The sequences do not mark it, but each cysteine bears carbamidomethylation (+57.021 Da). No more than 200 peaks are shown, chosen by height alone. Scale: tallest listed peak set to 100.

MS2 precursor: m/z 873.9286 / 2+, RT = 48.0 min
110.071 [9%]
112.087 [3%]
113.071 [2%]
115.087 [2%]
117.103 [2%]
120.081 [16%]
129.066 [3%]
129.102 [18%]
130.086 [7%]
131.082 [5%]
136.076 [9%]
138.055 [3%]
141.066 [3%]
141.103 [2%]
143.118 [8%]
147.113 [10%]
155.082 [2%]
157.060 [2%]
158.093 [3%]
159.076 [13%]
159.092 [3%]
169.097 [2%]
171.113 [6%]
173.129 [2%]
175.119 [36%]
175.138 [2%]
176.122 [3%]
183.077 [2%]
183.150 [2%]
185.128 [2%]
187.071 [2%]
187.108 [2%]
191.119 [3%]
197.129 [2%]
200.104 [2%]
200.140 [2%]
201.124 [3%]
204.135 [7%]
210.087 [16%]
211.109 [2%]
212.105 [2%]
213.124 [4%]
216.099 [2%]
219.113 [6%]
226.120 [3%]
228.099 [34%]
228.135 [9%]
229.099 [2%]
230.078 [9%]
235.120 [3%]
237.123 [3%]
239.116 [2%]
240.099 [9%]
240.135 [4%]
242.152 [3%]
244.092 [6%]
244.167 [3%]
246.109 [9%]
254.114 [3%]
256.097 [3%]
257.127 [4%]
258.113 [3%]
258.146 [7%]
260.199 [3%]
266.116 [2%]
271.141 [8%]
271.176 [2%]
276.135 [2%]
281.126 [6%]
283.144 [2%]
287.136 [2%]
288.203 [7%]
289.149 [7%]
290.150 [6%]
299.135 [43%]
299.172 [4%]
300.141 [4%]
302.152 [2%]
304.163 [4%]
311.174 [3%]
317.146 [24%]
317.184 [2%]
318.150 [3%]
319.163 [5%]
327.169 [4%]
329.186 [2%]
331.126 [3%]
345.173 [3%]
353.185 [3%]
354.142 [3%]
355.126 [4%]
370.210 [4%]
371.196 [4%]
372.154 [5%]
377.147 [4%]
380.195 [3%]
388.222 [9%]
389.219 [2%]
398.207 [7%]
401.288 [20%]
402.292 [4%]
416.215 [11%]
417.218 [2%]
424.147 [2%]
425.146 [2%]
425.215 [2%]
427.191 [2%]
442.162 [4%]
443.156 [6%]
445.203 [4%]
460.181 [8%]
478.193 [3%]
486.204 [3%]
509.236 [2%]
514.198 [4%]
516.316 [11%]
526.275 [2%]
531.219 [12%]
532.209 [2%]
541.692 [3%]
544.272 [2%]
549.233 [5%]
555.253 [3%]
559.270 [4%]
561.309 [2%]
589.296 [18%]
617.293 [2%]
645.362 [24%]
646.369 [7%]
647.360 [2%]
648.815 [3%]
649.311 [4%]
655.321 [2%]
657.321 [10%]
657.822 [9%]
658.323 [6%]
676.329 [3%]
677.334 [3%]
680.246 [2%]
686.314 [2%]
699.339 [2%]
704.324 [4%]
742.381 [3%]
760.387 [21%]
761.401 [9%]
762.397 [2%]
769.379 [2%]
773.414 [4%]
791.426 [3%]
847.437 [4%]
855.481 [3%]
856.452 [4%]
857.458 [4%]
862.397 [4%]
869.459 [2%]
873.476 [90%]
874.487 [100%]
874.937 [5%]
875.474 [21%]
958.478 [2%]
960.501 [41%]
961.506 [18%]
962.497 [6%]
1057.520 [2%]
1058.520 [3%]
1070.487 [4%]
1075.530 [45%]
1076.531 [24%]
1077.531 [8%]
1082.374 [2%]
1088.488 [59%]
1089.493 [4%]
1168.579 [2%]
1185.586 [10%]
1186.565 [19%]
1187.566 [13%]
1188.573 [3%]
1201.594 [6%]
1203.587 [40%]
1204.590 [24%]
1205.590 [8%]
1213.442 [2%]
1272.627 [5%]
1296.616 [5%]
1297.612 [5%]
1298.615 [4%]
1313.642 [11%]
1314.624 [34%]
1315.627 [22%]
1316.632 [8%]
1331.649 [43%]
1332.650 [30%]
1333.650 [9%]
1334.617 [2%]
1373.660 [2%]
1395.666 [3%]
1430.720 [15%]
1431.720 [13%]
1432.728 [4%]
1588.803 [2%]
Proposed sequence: ASSAVQQDSLDEDLIR (confidence 99%)
Modifications: none | Elemental formula: C71H119N21O30 | Calculated monoisotopic mass: 1745.8432 Da | Matched intensity: 53% | Backbone bonds with an ion: 13 of 15 | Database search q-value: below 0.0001 | Protein: Ubiquitin-like modifier-activating enzyme 1 (UBA1, Q29504) | Protein positions: 369-384 | Taxon: Oryctolagus cuniculus | Precursor neutral mass: 1745.843 Da | Order not shown by the fragments: A1-S2, S9-L10
Ions assigned:
175.119,y1
288.203,y2
401.288,y3
516.316,y4
645.362,y5
760.387,y6
960.501,y8
1075.530,y9
1203.587,y10
1331.649,y11
1430.720,y12
159.076,b2
246.109,b3
317.146,b4
416.215,b5
544.272,b6
158.093,y1-NH3
271.176,y2-NH3
742.381,y6-H2O
856.452,y7-NH3
1057.520,y9-H2O
1185.586,y10-H2O
1186.565,y10-NH3
1313.642,y11-H2O
1314.624,y11-NH3
657.321,y11-H2O(2+)
141.066,b2-H2O
228.099,b3-H2O
299.135,b4-H2O
398.207,b5-H2O
131.082,a2
289.149,a4
388.222,a5
143.118,internal AV-CO
171.113,internal AV
173.129,internal SL-CO
200.140,internal VQ-CO
201.124,internal SL
216.099,internal QD-CO
228.135,internal VQ
240.135,internal SAV-H2O
244.092,internal QD
257.127,internal QQ
258.146,internal SAV
299.172,internal AVQ
331.126,internal QDS
372.154,internal QQD
112.087,R-NH3 immonium
176.122,y1+i
300.141,b4-H2O+i
318.150,b4+i
402.292,y3+i
417.218,b5+i
646.369,y5+i
657.822,y11-H2O(2+)+i
658.323,y11-H2O(2+)+2i
857.458,y7-NH3+i
961.506,y8+i
1076.531,y9+i
1077.531,y9+2i
1187.566,y10-NH3+i
1188.573,y10-NH3+2i
1204.590,y10+i
1205.590,y10+2i
1315.627,y11-NH3+i
1316.632,y11-NH3+2i
1332.650,y11+i
1333.650,y11+2i
1431.720,y12+i
1432.728,y12+2i

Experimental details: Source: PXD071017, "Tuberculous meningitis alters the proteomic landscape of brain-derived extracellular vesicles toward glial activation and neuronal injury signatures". Material from Oryctolagus cuniculus was analysed. Sample conditions: material: brain-derived extracellular vesicles. For digestion, trypsin was used. Recorded on Orbitrap Exploris 240.